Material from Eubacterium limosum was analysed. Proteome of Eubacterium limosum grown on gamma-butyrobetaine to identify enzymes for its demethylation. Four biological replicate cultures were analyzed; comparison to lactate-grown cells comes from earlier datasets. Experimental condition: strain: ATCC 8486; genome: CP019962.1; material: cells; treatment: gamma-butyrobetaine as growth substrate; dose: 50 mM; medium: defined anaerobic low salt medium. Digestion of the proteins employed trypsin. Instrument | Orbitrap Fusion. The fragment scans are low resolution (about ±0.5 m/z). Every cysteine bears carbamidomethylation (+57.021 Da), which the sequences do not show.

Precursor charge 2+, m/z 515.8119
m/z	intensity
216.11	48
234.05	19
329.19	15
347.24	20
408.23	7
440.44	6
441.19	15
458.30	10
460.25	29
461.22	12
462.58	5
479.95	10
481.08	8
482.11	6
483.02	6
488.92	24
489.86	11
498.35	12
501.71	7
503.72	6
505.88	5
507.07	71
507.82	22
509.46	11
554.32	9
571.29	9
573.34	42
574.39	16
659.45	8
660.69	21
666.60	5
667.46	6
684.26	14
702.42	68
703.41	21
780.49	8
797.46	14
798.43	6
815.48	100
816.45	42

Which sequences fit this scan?
TNLELLLSK
Confidence in the match: confident

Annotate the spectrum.
815.48 -> y7, 507.07 -> precursor-H2O++, 702.42 -> y6, 216.11 -> b2, 816.45 -> y7 M+1, 573.34 -> y5, 460.25 -> y4, 703.41 -> y6 M+1, 347.24 -> y3, 234.05 -> y2, 574.39 -> y5 M+1, 441.19 -> b4-NH3, 329.19 -> b3, 797.46 -> b7, 461.22 -> y4 M+1, 458.30 -> b4, 571.29 -> b5, 554.32 -> b5-NH3, 780.49 -> b7-NH3, 408.23 -> y7++, 667.46 -> b6-NH3

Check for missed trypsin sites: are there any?
Count: 0.